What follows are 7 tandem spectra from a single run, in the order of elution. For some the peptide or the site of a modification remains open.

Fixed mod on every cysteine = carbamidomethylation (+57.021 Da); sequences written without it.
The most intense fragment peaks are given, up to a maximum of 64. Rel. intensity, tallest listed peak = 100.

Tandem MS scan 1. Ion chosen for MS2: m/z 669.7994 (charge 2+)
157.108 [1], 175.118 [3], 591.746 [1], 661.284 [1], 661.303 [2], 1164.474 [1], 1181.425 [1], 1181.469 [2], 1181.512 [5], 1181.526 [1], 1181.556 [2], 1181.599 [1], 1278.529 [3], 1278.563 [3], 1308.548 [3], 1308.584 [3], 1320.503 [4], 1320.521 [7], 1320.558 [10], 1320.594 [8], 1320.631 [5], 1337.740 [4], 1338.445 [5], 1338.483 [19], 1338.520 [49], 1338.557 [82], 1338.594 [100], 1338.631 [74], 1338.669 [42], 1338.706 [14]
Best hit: no confident match

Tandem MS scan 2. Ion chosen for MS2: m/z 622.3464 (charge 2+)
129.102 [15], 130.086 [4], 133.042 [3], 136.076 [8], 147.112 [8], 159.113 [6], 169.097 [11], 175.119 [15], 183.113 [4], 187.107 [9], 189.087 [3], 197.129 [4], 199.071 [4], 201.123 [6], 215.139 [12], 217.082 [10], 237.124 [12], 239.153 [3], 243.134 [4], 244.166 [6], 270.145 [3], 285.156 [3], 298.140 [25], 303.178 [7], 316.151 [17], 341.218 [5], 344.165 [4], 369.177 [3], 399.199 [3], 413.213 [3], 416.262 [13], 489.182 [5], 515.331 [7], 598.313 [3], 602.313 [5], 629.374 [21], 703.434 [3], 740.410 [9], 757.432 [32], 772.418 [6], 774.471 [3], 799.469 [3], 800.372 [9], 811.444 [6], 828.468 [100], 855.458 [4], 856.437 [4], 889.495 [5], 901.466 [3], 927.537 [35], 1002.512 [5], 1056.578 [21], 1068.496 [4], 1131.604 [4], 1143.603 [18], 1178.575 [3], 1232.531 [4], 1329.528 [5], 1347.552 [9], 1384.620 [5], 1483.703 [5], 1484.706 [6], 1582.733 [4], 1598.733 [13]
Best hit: unknown

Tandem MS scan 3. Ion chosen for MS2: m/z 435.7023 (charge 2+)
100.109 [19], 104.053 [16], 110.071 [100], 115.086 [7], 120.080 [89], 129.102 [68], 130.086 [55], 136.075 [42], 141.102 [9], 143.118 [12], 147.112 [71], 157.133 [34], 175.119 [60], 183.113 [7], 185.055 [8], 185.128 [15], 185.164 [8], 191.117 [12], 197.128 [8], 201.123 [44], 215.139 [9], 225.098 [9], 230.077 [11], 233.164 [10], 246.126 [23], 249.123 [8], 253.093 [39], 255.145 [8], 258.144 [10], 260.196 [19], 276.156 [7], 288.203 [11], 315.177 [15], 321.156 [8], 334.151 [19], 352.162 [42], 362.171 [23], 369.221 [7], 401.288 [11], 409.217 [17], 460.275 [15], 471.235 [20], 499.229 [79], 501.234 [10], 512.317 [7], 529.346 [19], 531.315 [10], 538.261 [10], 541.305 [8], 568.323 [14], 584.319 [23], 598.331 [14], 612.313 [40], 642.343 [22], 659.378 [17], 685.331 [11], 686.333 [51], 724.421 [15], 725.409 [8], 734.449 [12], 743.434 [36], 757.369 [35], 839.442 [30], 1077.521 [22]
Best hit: unidentified

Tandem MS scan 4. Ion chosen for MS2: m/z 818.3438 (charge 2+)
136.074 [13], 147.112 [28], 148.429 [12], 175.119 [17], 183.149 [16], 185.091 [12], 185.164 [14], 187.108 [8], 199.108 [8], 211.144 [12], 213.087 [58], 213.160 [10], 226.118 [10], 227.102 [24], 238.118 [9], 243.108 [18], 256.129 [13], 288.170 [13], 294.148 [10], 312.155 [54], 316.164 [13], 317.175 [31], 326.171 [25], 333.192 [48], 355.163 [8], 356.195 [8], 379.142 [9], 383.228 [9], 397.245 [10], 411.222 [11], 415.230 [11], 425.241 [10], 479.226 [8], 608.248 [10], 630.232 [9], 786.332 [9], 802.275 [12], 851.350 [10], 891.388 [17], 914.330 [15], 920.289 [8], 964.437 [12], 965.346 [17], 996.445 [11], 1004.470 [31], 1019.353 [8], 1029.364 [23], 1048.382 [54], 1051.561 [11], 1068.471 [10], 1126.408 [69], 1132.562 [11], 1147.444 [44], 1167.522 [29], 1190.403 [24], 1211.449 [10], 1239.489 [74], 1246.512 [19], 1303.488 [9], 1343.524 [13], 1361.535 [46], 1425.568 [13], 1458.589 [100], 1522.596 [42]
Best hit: no reliable match

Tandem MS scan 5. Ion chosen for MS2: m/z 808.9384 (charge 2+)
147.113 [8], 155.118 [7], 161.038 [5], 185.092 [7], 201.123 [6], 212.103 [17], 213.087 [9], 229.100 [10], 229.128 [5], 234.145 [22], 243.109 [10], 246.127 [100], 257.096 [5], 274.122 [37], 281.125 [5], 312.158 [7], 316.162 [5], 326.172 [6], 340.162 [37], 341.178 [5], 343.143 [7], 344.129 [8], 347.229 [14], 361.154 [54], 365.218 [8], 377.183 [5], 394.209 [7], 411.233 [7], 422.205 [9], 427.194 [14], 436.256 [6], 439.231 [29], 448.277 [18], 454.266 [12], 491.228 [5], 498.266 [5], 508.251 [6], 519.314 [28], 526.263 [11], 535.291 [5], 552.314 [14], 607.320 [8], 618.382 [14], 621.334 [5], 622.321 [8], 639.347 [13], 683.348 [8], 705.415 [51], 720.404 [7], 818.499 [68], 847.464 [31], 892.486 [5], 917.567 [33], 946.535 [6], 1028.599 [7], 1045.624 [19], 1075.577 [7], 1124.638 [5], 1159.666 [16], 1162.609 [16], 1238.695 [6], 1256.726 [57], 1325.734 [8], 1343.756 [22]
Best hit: LVNQSEVPVEFSLR
Confidence: 70%
Other candidates: anything else (confidence 30%)
Ion assignments:
847.464: y7
1162.609: y10
1075.577: y9
946.535: y8

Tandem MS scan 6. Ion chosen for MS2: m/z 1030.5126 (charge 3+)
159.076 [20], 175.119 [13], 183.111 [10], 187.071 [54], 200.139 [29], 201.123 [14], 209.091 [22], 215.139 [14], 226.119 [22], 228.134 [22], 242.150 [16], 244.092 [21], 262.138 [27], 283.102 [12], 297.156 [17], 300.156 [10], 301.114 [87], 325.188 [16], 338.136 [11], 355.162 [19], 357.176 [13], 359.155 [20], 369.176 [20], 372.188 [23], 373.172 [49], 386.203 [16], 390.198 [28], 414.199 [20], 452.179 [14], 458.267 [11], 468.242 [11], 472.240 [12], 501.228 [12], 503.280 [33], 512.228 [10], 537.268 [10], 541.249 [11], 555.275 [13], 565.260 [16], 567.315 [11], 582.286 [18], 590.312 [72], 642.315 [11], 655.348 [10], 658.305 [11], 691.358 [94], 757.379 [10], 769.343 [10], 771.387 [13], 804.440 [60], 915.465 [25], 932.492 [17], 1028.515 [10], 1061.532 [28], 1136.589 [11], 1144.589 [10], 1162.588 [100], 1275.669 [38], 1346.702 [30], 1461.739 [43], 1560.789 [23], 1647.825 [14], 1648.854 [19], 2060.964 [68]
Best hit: none found

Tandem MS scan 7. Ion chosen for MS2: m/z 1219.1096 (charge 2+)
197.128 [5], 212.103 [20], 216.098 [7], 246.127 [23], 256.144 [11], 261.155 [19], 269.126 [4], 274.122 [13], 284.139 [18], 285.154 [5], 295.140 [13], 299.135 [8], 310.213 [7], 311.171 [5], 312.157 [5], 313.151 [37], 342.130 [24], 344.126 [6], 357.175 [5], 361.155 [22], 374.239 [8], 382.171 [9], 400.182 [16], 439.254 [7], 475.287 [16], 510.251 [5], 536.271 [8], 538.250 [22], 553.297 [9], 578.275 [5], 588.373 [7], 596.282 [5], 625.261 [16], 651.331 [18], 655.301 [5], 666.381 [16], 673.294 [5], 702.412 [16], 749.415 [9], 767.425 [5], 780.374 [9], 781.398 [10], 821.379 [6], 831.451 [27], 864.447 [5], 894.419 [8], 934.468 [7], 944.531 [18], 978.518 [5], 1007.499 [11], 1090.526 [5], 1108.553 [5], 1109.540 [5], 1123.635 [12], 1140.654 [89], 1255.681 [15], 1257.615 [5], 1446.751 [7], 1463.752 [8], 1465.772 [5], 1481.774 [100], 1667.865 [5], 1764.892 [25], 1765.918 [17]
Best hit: no peptide assigned

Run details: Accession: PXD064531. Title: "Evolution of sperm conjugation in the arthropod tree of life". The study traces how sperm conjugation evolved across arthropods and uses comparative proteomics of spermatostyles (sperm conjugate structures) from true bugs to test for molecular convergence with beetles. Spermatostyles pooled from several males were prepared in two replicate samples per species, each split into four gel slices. Recorded for this sample: organism: Cuerna striata; material: spermatostyles (pooled from several males); extract: SDS-PAGE gel slice, in-gel tryptic digest; fraction: gel slice 2. The sample was digested using trypsin. Spectrometer: Orbitrap Fusion Lumos.